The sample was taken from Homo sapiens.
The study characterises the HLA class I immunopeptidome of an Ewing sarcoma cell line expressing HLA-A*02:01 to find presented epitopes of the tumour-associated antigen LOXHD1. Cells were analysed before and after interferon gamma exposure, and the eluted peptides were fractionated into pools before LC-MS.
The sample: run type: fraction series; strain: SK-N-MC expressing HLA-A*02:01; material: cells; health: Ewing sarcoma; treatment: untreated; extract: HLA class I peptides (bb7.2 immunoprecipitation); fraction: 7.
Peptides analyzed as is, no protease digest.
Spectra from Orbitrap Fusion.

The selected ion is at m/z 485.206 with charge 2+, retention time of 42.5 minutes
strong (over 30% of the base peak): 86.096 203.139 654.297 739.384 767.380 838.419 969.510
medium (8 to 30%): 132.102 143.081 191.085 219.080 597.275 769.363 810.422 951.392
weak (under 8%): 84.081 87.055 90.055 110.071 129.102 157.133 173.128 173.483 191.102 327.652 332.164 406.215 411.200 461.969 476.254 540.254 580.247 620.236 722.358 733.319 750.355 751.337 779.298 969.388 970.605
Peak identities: {"86.096": "immonium L/I", "191.085": "a2", "219.080": "b2", "620.236": "y6-H2O", "733.319": "y7-H2O", "191.102": "y2", "332.164": "b3", "90.055": "y1"}
Best match: SMLGDM(+15.99)QTA (prob. 90%)
Elemental formula: C37H64N10O16S2
Cleavages seen: 4 of 8
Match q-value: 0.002
Species: Homo sapiens
Neutral mass: 968.397 Da
Stretches of unproven order: S1-M2, G4-Q7